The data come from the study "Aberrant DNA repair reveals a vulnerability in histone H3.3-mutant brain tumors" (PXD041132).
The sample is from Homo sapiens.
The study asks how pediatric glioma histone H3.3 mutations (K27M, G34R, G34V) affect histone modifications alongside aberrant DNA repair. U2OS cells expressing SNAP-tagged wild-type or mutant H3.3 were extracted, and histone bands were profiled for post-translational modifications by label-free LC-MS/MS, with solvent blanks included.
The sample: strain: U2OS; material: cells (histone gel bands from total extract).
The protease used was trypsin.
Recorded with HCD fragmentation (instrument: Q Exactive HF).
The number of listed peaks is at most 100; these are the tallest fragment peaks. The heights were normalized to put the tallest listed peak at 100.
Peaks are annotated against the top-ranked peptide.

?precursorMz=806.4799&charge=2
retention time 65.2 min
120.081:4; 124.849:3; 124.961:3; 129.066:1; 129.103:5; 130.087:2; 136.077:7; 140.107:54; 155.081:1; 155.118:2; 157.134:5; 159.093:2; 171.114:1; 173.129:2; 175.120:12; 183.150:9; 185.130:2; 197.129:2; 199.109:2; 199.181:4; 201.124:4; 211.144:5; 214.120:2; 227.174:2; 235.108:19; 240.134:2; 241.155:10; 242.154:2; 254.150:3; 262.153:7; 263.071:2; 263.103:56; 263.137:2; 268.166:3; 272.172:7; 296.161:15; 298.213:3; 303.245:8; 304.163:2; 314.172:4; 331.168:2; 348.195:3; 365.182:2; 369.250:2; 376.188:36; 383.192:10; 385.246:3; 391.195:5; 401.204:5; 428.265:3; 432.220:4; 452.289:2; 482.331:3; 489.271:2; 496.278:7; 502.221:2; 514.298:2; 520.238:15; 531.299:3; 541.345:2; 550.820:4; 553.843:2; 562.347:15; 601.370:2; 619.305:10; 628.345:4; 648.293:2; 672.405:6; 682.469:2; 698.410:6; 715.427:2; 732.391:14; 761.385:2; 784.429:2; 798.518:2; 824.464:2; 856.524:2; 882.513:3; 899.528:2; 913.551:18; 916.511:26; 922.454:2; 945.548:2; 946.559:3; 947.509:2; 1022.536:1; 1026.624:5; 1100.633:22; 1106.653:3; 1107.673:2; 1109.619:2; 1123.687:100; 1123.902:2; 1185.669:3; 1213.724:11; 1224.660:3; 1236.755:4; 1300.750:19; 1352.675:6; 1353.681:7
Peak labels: 175.12 -> y1 +R; 304.16 -> y2 +E; 601.37 -> y4 +K(+56.03)I; 672.41 -> y5 +A; 856.52 -> y6 +K(+56.03); 913.55 -> y7 +G; 1026.62 -> y8 +I; 1123.69 -> y9 +P; 562.35 -> y9++; 263.10 -> b2 +DF; 376.19 -> b3 +L; 489.27 -> b4 +I; 1106.65 -> y9-NH3; 235.11 -> a2; 348.20 -> a3; 171.11 -> internal IG; 183.15 -> internal IP-CO; 199.18 -> internal LI-CO; 211.14 -> internal IP; 227.17 -> internal LI; 268.17 -> internal PIG; 298.21 -> internal K(+56.03)I; 369.25 -> internal AK(+56.03)I; 452.29 -> internal PIGK(+56.03); 120.08 -> F immonium
Best match: DFLIPIGK(+56.03)AK(+56.03)IER (fairly high, 90%)
Mods: propionylation on K8 and propionylation on K10; Mass error: +3.5 ppm; Cleavages seen: 10 of 12; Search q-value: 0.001; Neutral mass: 1610.945 Da; Order not fixed by the main ion series: D1-F2, K10-I11